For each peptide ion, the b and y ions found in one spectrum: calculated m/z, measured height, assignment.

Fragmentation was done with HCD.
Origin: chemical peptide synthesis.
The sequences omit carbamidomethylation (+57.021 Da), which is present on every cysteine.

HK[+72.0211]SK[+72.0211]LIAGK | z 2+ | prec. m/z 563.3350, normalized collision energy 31
275.1714|999 [y3]
204.1343|946 [y2]
338.1823|874 [b2]
738.4145|587 [b5]
788.4876|586 [y7]
147.1128|550 [y1]
851.4985|383 [b6]
988.6037|375 [y8]
922.5356|359 [b7]
625.3304|329 [b4]
313.1689|241 [b4^2+]
388.2554|220 [y4]
369.7109|216 [b5^2+]
979.5571|157 [b8]
425.2143|130 [b3]
501.3395|92 [y5]
494.8055|82 [y8^2+]
701.4556|71 [y6]
426.2529|55 [b6^2+]
461.7715|14 [b7^2+]
490.2822|13 [b8^2+]

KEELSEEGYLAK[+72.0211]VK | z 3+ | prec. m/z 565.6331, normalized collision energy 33
517.3344|999 [y4]
630.4185|819 [y5]
902.4102|426 [b8]
446.2973|345 [y3]
850.5033|278 [y7]
246.1812|238 [y2]
1065.4735|227 [b9]
716.3461|227 [b6]
147.1128|217 [y1]
793.4818|141 [y6]
500.2715|133 [b4]
258.1448|92 [b2]
315.7129|87 [y5^2+]
845.3887|76 [b7]
587.3035|69 [b5]
387.1874|46 [b3]
979.5459|43 [y8]
423.1980|25 [b7^2+]

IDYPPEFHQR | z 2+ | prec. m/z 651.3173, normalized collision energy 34
455.7301|999 [y7^2+]
813.4002|905 [y6]
910.4530|670 [y7]
407.2037|383 [y6^2+]
175.1190|224 [y1]
229.1183|215 [b2]
587.3049|164 [y4]
1073.5164|108 [y8]
1188.5432|80 [y9]
716.3475|64 [y5]
440.2365|55 [y3]
303.1775|49 [y2]
489.2344|48 [b4]
537.2618|22 [y8^2+]
392.1816|21 [b3]